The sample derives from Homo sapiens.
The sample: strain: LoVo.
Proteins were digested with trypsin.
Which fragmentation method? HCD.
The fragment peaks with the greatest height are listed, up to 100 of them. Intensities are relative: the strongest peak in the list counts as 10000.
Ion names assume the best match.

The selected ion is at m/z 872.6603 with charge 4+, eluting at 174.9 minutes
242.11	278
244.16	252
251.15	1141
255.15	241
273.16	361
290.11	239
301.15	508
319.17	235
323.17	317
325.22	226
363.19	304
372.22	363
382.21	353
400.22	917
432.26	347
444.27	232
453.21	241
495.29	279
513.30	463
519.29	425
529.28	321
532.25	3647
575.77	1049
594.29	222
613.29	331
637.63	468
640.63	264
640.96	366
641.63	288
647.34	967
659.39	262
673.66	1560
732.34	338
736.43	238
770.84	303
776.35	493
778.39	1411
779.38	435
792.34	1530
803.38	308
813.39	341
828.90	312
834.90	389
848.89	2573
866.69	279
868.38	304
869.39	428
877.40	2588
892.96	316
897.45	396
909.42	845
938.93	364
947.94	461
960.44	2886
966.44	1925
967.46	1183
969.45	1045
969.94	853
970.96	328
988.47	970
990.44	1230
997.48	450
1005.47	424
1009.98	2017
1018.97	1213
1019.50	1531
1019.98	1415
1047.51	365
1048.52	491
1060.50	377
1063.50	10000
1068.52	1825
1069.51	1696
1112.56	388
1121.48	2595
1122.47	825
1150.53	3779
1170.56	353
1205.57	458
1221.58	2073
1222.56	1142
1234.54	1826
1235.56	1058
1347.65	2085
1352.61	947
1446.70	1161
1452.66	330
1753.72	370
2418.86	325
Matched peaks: 432.26 is y4, 519.29 is y5, 647.34 is y6, 778.39 is y7, 909.42 is y8, 966.44 is y9, 1063.50 is y10, 532.25 is y10^2+, 1150.53 is y11, 575.77 is y11^2+, 1221.58 is y12, 1352.61 is y13, 1069.51 is b9, 792.34 is b13^2+, 848.89 is b14^2+, 877.40 is b15^2+, 969.45 is b17^2+, 1018.97 is b18^2+, 1068.52 is b19^2+, 990.44 is b27^3+, 868.38 is b15-18^2+, 960.44 is b17-18^2+, 1009.98 is b18-18^2+, 242.11 is internal GPS, 290.11 is internal MAS
Candidates, best first:
#1 [+43.0058]-HISNLKSMDHFDDIGPSVVMASPGMMQSGLSR, 0.98
Mods: carbamylation on the N-terminus
Matched intensity: 56%
Bond coverage: 16 of 31
Protein match: Cleavage and polyadenylation specificity factor subunit 3 (CPSF3, Q9UKF6)
Measured neutral mass: 3486.612 Da
Order not fixed by the main ion series: H1-D9, H10-D13, P16-S17, G29-R32